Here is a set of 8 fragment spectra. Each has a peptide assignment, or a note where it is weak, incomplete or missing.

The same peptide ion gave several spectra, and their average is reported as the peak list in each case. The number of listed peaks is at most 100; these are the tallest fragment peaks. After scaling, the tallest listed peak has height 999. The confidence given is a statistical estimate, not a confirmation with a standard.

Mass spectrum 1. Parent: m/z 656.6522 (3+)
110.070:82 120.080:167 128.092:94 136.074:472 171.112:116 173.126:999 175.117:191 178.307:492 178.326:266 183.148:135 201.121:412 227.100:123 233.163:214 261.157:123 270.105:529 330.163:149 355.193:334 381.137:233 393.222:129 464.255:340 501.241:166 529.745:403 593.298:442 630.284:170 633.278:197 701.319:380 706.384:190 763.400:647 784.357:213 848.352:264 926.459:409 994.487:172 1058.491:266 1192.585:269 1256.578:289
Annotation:
mz,ion
175.117,y1+
501.241,y3+
630.284,y4+
701.319,y5+
848.352,y6+
1058.491,y8+
529.745,y8++
1256.578,y10+
201.121,b2+
330.163,b3+
784.357,y6-CH4SO+
994.487,y8-CH4SO+
1192.585,y10-CH4SO+
173.126,a2+
227.100,internal-EP
270.105,internal-PGD
136.074,immonium Y
Suggested sequence: SIEPGDIPTPLM(ox)AEYYR
Estimated probability: 0.99
Also possible: nothing close
Theoretical neutral mass: 1966.9346 Da; From protein: N-ethylmaleimide reductase (nemA, P77258)

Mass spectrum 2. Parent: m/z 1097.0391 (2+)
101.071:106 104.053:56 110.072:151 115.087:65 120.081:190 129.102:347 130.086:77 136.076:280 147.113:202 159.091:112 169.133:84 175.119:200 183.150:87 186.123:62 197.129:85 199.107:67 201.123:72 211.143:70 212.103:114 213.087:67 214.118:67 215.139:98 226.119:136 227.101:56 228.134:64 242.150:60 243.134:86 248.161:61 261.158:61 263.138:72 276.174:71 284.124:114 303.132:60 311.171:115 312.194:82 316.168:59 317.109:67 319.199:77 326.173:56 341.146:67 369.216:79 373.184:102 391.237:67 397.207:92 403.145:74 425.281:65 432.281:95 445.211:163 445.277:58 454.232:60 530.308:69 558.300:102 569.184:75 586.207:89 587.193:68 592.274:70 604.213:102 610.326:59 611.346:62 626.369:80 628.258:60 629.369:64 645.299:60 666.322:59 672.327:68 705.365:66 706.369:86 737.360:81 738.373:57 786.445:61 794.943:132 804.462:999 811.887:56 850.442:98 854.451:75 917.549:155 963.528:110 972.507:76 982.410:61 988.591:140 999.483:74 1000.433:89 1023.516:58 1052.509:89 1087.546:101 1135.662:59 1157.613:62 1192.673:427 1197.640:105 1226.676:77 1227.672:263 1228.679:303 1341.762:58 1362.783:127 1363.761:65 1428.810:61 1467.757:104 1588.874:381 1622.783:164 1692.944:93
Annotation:
mz,ion
147.113,y1+
248.161,y2+
319.199,y3+
432.281,y4+
804.462,y7+
917.549,y8+
988.591,y9+
1135.662,y10+
1192.673,y11+
1362.783,y13+
1588.874,y15+
794.943,y15++
129.102,y1-H2O+
130.086,y1-NH3+
786.445,y7-H2O+
587.193,b6-H2O+
228.134,internal-GIG
284.124,internal-PEG
373.184,internal-PFQ
397.207,internal-PEGI
403.145,internal-DGET
454.232,internal-PEGIG
101.071,immonium Q
120.081,immonium F
Suggested sequence: SN(deam)DGETPEGIGFAIPFQLATK
Estimated probability: 0.99
Also possible: nothing close
Theoretical neutral mass: 2192.0637 Da; From protein: Serine endoprotease DegS (degS, P0AEE3)

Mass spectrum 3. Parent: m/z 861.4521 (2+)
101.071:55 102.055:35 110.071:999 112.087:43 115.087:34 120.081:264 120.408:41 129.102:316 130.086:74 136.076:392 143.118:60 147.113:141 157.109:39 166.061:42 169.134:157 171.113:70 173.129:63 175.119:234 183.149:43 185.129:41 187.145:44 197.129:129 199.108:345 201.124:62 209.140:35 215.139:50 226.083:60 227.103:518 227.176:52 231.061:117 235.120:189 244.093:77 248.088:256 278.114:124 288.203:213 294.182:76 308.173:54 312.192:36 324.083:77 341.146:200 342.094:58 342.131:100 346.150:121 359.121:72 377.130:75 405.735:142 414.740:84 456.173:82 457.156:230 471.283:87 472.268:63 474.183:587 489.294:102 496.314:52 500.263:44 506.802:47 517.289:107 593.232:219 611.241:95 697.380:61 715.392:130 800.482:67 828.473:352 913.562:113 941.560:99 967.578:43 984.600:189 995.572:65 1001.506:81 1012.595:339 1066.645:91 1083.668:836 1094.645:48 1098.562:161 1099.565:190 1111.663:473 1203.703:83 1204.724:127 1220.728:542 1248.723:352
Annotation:
mz,ion
248.088,y2+
377.130,y3+
474.183,y4+
611.241,y5+
517.289,b5+
715.392,b7+
828.473,b8+
414.740,b8++
941.560,b9+
471.283,b9++
1012.595,b10+
506.802,b10++
1111.663,b11+
1248.723,b12+
231.061,y2-NH3+
359.121,y3-H2O+
456.173,y4-H2O+
457.156,y4-NH3+
593.232,y5-H2O+
500.263,b5-NH3+
697.380,b7-H2O+
405.735,b8-H2O++
995.572,b10-NH3+
1094.645,b11-NH3+
489.294,a5+
800.482,a8+
913.562,a9+
984.600,a10+
1083.668,a11+
1220.728,a12+
143.118,internal-AV-CO
169.134,internal-VP-CO
171.113,internal-AV
185.129,internal-IA
187.145,internal-TL-CO
197.129,internal-VP
199.108,internal-PT
215.139,internal-TL
226.083,internal-EN-H2O
227.103,internal-PE
227.176,internal-LI
235.120,internal-HP
244.093,internal-EN
294.182,internal-PTL-H2O
308.173,internal-AVH
312.192,internal-PTL
341.146,internal-PEN
496.314,internal-PTLIA
102.055,immonium E
110.071,immonium H
112.087,immonium R-NH3
120.081,immonium F
Suggested sequence: RGFGVPTLIAVHPEND
Estimated probability: 0.99
Also possible: nothing close
Theoretical neutral mass: 1720.8897 Da; From protein: Ketol-acid reductoisomerase (NADP(+)) (ilvC, P05793)

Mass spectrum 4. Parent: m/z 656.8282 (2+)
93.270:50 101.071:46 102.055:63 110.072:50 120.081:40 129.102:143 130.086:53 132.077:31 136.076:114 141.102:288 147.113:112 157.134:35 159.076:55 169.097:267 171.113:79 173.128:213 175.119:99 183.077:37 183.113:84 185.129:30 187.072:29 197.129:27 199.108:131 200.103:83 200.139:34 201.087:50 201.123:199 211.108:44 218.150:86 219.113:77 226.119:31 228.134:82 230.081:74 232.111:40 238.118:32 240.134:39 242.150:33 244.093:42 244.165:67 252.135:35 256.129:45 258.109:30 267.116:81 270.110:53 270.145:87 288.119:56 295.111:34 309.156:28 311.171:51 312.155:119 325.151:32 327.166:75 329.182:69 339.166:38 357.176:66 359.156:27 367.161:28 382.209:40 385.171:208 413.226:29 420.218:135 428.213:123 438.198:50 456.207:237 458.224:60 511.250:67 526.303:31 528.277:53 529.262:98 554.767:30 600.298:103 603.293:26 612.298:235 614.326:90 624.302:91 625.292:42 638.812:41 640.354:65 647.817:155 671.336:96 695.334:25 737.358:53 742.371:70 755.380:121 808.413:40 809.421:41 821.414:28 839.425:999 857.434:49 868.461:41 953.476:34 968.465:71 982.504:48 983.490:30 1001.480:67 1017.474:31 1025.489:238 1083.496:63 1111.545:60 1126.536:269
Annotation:
mz,ion
175.119,y1+
413.226,y3+
640.354,y5+
755.380,y6+
868.461,y7+
983.490,y8+
201.123,b2+
183.113,b2-H2O+
312.155,b3-H2O+
173.128,a2+
647.817,precursor-H2O++
102.055,immonium E
110.072,immonium H
Suggested sequence: SIEN(deam)LDNLHTR
Estimated probability: 0.99
Also possible: nothing close
Theoretical neutral mass: 1311.6419 Da; From protein: Tellurite methyltransferase (tehB, P25397)

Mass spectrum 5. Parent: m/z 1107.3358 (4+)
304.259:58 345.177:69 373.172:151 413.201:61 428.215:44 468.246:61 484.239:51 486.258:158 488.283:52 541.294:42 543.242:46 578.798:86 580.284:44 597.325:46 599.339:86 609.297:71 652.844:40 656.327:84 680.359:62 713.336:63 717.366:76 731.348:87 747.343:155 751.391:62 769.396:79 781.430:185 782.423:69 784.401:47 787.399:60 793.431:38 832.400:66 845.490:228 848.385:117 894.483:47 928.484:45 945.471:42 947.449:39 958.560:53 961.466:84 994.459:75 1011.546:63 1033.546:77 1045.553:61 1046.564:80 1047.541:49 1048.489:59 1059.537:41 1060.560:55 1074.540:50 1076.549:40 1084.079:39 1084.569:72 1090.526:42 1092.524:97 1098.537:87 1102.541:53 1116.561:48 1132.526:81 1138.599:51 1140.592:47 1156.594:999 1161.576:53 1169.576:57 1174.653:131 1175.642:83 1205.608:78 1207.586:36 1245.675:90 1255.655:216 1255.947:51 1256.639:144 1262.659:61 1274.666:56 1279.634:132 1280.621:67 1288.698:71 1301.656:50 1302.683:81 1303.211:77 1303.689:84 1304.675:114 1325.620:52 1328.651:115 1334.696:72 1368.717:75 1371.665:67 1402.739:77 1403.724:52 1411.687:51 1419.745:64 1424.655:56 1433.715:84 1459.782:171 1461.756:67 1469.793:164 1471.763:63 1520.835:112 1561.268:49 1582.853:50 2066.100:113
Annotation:
mz,ion
781.430,y7+
928.484,y8+
1059.537,y9+
1156.594,y10+
578.798,y10++
1255.655,y11+
1368.717,y12+
1469.793,y13+
1582.853,y14+
2066.100,y19+
1033.546,y19++
1084.079,y20++
1140.592,y21++
1245.675,y23++
1302.683,y25++
373.172,b4+
486.258,b5+
599.339,b6+
787.399,b8+
1301.656,b14+
1138.599,y10-H2O+
468.246,b5-H2O+
769.396,b8-H2O+
345.177,a4+
413.201,internal-PSLD
484.239,internal-PSLDA
597.325,internal-PSLDAI
782.423,y7+ M+1
1084.569,y20++ M+1
1256.639,y11+ M+1
Suggested sequence: SDGLIISTPTGSTAYSLSAGGPILTPSLDAITLVPMFPHTLSAR
Estimated probability: 0.90
Also possible: nothing close
Theoretical neutral mass: 4425.3142 Da; From protein: NAD kinase (nadK, P0A7B3)

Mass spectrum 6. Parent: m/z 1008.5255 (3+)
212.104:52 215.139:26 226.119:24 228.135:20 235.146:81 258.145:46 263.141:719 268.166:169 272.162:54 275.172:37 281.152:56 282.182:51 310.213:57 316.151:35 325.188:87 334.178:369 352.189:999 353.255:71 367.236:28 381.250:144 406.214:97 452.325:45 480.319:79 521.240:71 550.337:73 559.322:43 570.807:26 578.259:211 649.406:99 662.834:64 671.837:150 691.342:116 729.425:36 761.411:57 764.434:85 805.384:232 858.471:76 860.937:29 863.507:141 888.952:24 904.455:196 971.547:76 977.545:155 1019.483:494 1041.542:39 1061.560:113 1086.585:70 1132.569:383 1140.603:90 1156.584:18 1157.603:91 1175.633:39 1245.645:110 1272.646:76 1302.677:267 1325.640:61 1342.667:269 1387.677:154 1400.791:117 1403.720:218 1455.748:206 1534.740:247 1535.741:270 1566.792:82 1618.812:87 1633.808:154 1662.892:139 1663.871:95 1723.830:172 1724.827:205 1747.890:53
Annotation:
mz,ion
559.322,y5+
729.425,y7+
858.471,y8+
971.547,y9+
1086.585,y10+
1157.603,y11+
1272.646,y12+
1387.677,y13+
1534.740,y14+
1633.808,y15+
1140.603,y11-NH3+
570.807,y11-NH3++
1535.741,y14+ M+1
Suggested sequence: RTHMELGGKAPVIVFDDADIEAVVEGVR
Estimated probability: 0.90
Also possible: nothing close
Theoretical neutral mass: 3022.5546 Da; From protein: Gamma-aminobutyraldehyde dehydrogenase (patD, P77674)

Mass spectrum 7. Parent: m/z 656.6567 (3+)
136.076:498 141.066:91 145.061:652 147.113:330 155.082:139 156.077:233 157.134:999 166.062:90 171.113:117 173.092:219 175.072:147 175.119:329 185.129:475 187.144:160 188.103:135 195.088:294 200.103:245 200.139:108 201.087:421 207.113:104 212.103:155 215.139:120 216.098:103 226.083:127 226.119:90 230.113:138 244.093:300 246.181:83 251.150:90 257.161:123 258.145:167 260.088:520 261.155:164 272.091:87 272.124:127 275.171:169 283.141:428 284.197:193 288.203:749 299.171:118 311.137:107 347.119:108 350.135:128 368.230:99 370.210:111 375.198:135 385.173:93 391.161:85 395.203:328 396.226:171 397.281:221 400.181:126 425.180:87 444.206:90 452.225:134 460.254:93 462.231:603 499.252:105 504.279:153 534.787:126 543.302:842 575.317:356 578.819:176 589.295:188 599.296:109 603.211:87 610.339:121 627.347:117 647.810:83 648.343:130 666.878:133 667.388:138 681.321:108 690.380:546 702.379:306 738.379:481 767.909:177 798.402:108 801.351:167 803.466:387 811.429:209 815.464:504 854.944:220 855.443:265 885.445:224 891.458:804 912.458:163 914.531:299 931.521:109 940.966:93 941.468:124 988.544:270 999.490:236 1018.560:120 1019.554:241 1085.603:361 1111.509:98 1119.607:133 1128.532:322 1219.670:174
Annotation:
mz,ion
147.113,y1+
275.171,y2+
681.321,y5+
891.458,y7+
1019.554,y8+
1219.670,y10+
610.339,y10++
666.878,y11++
767.909,y13++
811.429,y14++
854.944,y15++
912.458,y16++
940.966,y17++
145.061,b2+
260.088,b3+
347.119,b4+
257.161,y2-H2O+
258.145,y2-NH3+
136.076,immonium Y
667.388,y11++ M+1
855.443,y15++ M+1
941.468,y17++ M+1
Suggested sequence: SGDSSSDISLKPLNYEQK
Estimated probability: 0.99
Also possible: nothing close
Theoretical neutral mass: 1966.9484 Da; From protein: Protein YdgA (ydgA, P77804)

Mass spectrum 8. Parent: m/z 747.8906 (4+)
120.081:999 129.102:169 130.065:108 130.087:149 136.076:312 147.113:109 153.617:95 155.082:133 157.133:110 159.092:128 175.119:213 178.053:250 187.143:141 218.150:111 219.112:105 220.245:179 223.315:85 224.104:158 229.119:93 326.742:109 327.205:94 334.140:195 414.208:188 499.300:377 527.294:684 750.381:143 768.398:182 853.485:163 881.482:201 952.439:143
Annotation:
mz,ion
147.113,y1+
218.150,y2+
414.208,b4+
527.294,b5+
768.398,b8+
881.482,b9+
129.102,y1-H2O+
130.087,y1-NH3+
750.381,b8-H2O+
499.300,a5+
853.485,a9+
155.082,internal-PG
219.112,internal-FA
334.140,internal-DFA
120.081,immonium F
136.076,immonium Y
Suggested sequence: RGEAIPGSLFDFALYFFHNYQALLAK
Estimated probability: 0.60
Also possible: nothing close

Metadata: Taxonomy: Escherichia coli. Peptides were fragmented with HCD.